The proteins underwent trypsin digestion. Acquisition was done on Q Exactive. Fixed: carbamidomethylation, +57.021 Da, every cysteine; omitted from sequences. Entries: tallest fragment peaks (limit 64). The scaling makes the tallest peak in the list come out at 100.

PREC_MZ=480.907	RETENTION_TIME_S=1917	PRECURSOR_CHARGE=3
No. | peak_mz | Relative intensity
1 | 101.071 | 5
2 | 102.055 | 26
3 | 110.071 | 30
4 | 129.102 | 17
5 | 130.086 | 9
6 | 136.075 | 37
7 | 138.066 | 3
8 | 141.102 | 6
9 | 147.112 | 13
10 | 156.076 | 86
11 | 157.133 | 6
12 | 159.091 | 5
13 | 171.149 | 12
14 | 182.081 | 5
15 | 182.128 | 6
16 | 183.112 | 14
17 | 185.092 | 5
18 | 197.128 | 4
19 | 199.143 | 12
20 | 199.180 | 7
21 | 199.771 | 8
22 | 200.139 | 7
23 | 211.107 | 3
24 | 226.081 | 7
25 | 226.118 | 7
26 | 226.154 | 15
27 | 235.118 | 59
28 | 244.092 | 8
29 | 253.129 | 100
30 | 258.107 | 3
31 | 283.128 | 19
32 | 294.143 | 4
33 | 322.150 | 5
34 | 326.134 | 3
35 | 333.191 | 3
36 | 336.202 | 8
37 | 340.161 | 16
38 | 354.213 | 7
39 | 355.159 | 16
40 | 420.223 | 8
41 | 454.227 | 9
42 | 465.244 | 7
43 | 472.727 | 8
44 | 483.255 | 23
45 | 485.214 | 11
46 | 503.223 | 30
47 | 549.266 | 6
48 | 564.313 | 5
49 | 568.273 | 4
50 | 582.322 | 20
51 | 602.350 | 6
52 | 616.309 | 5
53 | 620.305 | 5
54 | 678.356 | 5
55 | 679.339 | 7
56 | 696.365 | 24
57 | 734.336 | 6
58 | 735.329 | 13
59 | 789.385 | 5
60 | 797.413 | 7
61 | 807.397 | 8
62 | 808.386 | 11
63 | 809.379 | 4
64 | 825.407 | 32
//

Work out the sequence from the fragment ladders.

The precursor m/z of 480.907 at charge 3+ translates to a neutral mass of 1439.699 Da.

Stepping through the y ions from the C-terminus, beginning from water plus a proton (19.018):
y1 156.076: +137.058 = H
y2 253.129: +97.053 = P
y3 340.161: +87.032 = S
y4 503.223: +163.062 = Y
y5 616.309: +113.086 = L/I
From: last y ion; to: whole peptide (MH+); difference: 824.40 = a gap, left open

The b ions, taken from the N-terminus, build up from a proton (1.007):
b2 226.154: +225.147 = maybe K + P; order not shown
b3 354.213: +128.059 = Q
b4 483.255: +129.042 = E
b5 582.322: +99.067 = V
b6 696.365: +114.043 = N
b7 825.407: +129.042 = E

Partial sequence: {225.147}QEVNELYSPH. L = Leu or Ile.

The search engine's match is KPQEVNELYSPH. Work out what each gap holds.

225.147 = KP (calculated 225.148)
The whole peptide comes to 1439.704 Da, against 1439.699 measured.

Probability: 0.99
Identified fragments: 253.129 y2, 156.076 y1, 235.118 y2-H2O, 136.075 imm(Y), 825.407 b7, 503.223 y4, 110.071 imm(H), 102.055 imm(E), 696.365 b6, 483.255 b4, 582.322 b5, 355.159 internal-PQE, 340.161 y3, 226.154 b2, 808.386 b7-NH3, 485.214 y4-H2O, 454.227 internal-PQEV, 807.397 b7-H2O, 244.092 internal-NE, 336.202 b3-H2O, 679.339 b6-NH3, 797.413 a7, 354.213 b3, 465.244 b4-H2O, 226.118 internal-PQ, 226.081 internal-NE-H2O, 322.150 y3-H2O, 616.309 y5, 101.071 imm(Q), 564.313 b5-H2O, 678.356 b6-H2O, 185.092 internal-SP, 568.273 internal-PQEVN, 258.107 internal-QE, 138.066 y1-H2O